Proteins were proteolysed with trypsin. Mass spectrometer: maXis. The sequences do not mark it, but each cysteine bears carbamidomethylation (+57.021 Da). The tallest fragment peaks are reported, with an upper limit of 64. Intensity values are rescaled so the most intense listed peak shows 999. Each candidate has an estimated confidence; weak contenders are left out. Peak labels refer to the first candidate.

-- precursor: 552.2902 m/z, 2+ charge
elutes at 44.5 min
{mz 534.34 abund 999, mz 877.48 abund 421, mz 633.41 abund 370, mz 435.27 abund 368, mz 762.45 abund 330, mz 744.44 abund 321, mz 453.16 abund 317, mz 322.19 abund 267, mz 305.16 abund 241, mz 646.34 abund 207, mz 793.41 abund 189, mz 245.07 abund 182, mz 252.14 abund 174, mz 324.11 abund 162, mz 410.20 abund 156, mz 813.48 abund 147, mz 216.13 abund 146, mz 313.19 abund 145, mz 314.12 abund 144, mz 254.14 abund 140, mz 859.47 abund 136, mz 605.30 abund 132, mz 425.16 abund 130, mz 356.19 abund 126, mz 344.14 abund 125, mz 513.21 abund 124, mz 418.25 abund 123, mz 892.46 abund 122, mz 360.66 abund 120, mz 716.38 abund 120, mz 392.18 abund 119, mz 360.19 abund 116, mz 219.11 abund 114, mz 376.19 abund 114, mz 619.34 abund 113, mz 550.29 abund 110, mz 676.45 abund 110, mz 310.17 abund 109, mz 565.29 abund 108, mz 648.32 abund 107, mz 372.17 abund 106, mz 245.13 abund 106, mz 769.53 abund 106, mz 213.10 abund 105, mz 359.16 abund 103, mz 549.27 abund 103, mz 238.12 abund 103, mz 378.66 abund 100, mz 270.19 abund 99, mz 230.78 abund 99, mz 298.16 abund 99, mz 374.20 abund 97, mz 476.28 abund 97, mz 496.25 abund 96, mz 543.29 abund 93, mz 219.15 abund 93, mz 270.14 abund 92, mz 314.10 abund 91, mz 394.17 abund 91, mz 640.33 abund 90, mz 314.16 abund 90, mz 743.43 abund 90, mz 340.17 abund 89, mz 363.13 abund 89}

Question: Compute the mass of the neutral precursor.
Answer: 1102.566 Da, where the mass equals 2 times (m/z − 1.00728).

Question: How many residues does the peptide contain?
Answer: Residue count: 9.

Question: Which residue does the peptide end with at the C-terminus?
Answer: Arginine, written R.

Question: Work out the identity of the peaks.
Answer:
- 305.16: y(2)-NH3
- 322.19: y(2)
- 324.11: b(3)-H2O
- 344.14: int DEV
- 418.25: y(3)-NH3
- 435.27: y(3)
- 453.16: b(4)-H2O
- 534.34: y(4)
- 633.41: y(5)
- 744.44: y(6)-H2O
- 762.45: y(6)
- 859.47: y(7)-H2O
- 877.48: y(7)

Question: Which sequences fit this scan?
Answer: EPDEVVIFR, 99%